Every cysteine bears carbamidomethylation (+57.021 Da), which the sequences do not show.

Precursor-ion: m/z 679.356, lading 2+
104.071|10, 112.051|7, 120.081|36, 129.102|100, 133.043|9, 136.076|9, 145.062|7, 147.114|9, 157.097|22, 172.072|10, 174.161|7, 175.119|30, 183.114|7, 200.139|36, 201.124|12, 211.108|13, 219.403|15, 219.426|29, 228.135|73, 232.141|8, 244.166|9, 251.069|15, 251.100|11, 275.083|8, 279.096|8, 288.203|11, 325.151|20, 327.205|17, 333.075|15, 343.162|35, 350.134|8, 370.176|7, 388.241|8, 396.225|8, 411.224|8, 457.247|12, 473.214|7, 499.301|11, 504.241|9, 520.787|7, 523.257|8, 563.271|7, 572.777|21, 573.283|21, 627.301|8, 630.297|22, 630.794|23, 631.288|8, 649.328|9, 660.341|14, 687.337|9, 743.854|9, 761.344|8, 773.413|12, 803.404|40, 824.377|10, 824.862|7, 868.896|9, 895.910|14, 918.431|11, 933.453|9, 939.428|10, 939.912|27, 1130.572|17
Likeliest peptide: INVLDPGQW(kyn)PSK
Estimated confidence: 0.80
Also possible: anything else - 0.20
Precursor neutral mass: 1356.697 Da
Matched peaks: 129.102 (y1-18), 147.114 (y1), 200.139 (a2), 211.108 (b2-17), 228.135 (b2), 327.205 (b3), 473.214 (internal PGQW(kyn)), 504.241 (y4-17), 649.328 (y5), 803.404 (y7), 918.431 (y8), 1130.572 (y10)

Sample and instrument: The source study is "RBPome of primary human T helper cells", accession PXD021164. The sample was obtained from Homo sapiens. The study maps RNA-binding proteins (the RBPome) of primary T helper cells by UV crosslinking followed by oligo-dT RNA interactome capture and orthogonal organic phase separation. This human RNA interactome capture subset compares UV-crosslinked with non-crosslinked CD4+ T cell blasts cultured under TH0 conditions from separate donors, plus one induced regulatory T cell sample. Experimental condition: material: induced regulatory CD4+ T cells; treatment: UV crosslinking; extract: oligo-dT RNA interactome capture eluate, RNase treated. Digestion protease: trypsin. The instrument was Q Exactive HF, and the fragmentation method was HCD.